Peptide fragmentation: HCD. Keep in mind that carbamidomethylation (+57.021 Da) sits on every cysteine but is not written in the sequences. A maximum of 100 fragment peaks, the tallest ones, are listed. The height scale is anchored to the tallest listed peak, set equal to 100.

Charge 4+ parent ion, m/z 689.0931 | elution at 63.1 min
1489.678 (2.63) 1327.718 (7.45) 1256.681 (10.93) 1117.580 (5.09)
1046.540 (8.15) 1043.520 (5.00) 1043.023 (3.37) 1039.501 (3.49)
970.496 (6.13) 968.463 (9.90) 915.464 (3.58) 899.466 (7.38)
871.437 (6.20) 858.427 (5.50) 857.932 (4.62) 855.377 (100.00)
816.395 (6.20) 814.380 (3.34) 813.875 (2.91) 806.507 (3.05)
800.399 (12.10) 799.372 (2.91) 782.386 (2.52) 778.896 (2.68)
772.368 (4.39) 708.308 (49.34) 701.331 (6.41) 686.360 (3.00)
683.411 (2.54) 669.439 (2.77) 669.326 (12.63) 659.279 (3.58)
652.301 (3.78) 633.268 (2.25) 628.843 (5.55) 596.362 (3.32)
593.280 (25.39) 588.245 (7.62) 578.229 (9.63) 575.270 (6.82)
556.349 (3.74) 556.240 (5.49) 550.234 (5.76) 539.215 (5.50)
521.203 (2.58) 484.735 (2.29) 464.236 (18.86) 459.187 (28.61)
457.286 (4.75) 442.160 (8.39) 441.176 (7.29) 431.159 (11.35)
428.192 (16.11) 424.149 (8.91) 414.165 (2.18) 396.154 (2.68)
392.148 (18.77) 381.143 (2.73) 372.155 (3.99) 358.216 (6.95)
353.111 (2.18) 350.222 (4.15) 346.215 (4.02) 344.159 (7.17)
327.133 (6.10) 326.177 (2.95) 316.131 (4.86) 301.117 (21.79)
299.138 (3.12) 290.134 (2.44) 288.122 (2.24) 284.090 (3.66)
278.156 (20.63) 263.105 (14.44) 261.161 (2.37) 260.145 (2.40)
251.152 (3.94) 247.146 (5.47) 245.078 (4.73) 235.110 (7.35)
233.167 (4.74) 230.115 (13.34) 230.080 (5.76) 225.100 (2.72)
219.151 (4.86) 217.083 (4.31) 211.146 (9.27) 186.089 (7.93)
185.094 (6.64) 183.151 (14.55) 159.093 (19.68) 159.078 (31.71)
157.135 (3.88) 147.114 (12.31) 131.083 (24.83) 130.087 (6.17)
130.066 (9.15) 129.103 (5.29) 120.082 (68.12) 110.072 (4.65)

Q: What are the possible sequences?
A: SAANDPIFVVLHSFTDAIFDEWMK, high

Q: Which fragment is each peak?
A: 855.377 (y6), 120.082 (imm. F), 708.308 (y5), 159.078 (b2), 459.187 (b5), 593.280 (y4), 131.083 (a2), 301.117 (AND internal), 278.156 (y2), 159.093 (imm. W), 464.236 (y3), 392.148 (FDE internal), 428.192 (y6^2), 183.151 (PI-CO internal), 263.105 (FD internal), 230.115 (b3), 669.326 (b7), 147.114 (y1), 431.159 (DEW internal), 968.463 (y7), 578.229 (FDEW internal), 211.146 (PI internal), 442.160 (b5-NH3), 186.089 (AN internal), 235.110 (SF internal), 441.176 (b5-H2O), 344.159 (b4), 358.216 (PIF internal), 575.270 (y4-H2O), 816.395 (b8), 130.087 (y1-NH3), 327.133 (b4-NH3), 230.080 (ND internal), 858.427 (b16^2 isotope), 539.215 (b6-NH3), 556.240 (b6), 247.146 (FV internal), 129.103 (y1-H2O), 1043.520 (y17^2 isotope), 219.151 (FV-CO internal), 316.131 (EW internal), 457.286 (PIFV internal), 233.167 (IF-CO internal), 245.078 (DE internal), 110.072 (imm. H), 857.932 (b16^2), 217.083 (TD internal), 350.222 (VLH internal), 346.215 (FVV internal), 372.155 (AAND internal), 251.152 (LH internal), 652.301 (b7-NH3), 915.464 (b9), 1039.501 (y8), 1043.023 (y17^2), 814.380 (y13^2 isotope), 799.372 (b8-NH3), 813.875 (y13^2), 669.439 (PIFVVL internal), 225.100 (HS internal), 1489.678 (y12), 260.145 (y2-H2O), 261.161 (IF internal), 484.735 (y7^2), 288.122 (TDA internal)

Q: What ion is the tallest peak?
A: m/z 855.377 is identified as y6, representing the last 6 residues (FDEWMK), charge 1+.

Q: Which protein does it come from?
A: L-dopachrome tautomerase (DCT, P40126), residues 385 to 408.

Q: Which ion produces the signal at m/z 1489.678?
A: The peak at m/z 1489.678 is assigned to y12, which represents the last 12 residues (SFTDAIFDEWMK), charge 1+.